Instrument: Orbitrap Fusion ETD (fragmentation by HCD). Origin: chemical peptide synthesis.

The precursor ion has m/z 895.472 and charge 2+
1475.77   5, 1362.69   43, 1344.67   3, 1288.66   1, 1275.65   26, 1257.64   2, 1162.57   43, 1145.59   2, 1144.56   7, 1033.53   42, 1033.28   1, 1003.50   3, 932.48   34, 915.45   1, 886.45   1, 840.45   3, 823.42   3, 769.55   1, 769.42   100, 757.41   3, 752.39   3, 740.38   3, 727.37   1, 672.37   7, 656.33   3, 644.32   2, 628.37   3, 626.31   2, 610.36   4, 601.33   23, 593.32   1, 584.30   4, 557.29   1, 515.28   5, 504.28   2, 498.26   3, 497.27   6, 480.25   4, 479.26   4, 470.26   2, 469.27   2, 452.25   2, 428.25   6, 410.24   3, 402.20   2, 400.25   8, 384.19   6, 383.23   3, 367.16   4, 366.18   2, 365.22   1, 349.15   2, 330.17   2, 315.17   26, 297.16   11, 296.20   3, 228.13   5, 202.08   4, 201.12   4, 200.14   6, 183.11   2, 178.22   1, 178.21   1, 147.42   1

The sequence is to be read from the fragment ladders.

Given a precursor m/z of 895.472 and a charge of 2+, the neutral mass equals 1788.929 Da.

With water plus a proton (19.018) as the starting point, the y ladder from the C-terminus reads:
y? 504.28: +485.26 = a gap of unknown composition
y? 601.33: +97.05 = P
y? 672.37: +71.04 = A
y? 769.42: +97.05 = P
y? 932.48: +163.06 = Y
y? 1033.53: +101.05 = T
y? 1162.57: +129.04 = E
y? 1275.65: +113.08 = L/I
y? 1362.69: +87.04 = S
y? 1475.77: +113.08 = L/I
End of the y ladder to MH+: 314.17 = a gap, perhaps K + W

b series, N-terminal end first, starting from the mass of a proton (1.007):
b2 201.12: +200.11 = a gap, perhaps L/I + S, or T + V
b3 315.17: +114.05 = N
b4 428.25: +113.08 = L/I
b5 515.28: +87.03 = S
b6 628.37: +113.09 = L/I
b7 757.41: +129.04 = E

What the steps support is {200.11}NLSLETYPAP{485.26}; they leave the rest open. Leu and Ile weigh the same, so both are written L.

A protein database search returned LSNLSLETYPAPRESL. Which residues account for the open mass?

- LS: calculated 200.116, observed 200.11
- RESL: calculated 485.260, observed 485.26
The whole peptide comes to 1788.926 Da, against 1788.929 measured.

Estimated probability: 99%
Matched peaks:
ion	m/z
y7	769.42
y10	1162.57
y12	1362.69
y9	1033.53
y8	932.48
y11	1275.65
b3	315.17
y5	601.33
b3-18	297.16
a4	400.25
y10-18	1144.56
y6	672.37
b4	428.25
b5-18	497.27
internal NL-28	200.14
y13	1475.77
b5	515.28
internal NL	228.13
b6-18	610.36
b2	201.12
y5-17	584.30
internal SN	202.08
b8-18	840.45
y12-18	1344.67
y7-17	752.39
b9-18	1003.50
b5-17	498.26
b6	628.37
b4-18	410.24
b7	757.41
b7-17	740.38
internal SNLS	402.20
y11-18	1257.64
b2-18	183.11
y3-18	330.17
y4	504.28
y8-17	915.45